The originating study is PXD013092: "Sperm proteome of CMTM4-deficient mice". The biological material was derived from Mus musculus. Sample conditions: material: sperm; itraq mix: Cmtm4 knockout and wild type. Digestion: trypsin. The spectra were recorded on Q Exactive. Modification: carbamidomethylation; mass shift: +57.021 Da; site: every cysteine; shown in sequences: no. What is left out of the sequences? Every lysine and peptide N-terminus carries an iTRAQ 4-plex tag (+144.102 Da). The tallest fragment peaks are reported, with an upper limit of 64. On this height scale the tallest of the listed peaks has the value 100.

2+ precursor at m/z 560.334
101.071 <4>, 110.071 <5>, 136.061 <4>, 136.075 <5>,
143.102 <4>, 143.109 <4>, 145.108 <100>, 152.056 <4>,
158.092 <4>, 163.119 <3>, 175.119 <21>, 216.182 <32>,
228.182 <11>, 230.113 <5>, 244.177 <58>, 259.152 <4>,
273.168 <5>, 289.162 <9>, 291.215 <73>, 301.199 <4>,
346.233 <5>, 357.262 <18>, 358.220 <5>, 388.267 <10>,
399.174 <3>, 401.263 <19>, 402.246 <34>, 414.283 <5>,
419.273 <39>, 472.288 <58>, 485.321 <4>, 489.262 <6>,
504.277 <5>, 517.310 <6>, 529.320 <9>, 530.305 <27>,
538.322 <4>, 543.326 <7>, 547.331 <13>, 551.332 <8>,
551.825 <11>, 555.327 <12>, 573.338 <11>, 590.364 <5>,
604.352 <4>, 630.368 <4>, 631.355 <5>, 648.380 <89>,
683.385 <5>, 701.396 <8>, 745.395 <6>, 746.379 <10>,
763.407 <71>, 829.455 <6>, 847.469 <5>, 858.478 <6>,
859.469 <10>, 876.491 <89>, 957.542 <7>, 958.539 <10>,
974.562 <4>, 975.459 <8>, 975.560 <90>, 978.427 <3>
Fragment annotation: 145.108 -> tag ion | 648.380 -> y4 | 876.491 -> y6 | 291.215 -> y1 | 763.407 -> y5 | 244.177 -> b1 | 472.288 -> b3 | 419.273 -> y2 | 402.246 -> y2-NH3 | 216.182 -> a1 | 530.305 -> y3-NH3 | 401.263 -> y2-H2O | 357.262 -> b2 | 547.331 -> y3 | 555.327 -> b4-H2O | 551.825 -> parent-NH3 2+ | 573.338 -> b4 | 859.469 -> y6-NH3 | 746.379 -> y5-NH3 | 529.320 -> y3-H2O | 701.396 -> b5 | 551.332 -> parent-H2O 2+ | 858.478 -> y6-H2O | 745.395 -> y5-H2O | 829.455 -> b6 | 683.385 -> b5-H2O | 631.355 -> y4-NH3 | 230.113 -> TQ internal | 630.368 -> y4-H2O | 101.071 -> Imm-Q
Candidate: VIDTQQK (99%)
Chemical formula: C43[13C]6H86N12[15N]2O15 | Monoisotopic mass: 1118.6539 Da | Bonds covered: 6 of 6 | From protein: Prefoldin subunit 1 (Pfdn1, Q9CWM4) | Protein positions: 20-26 | Observed mass: 1118.653 Da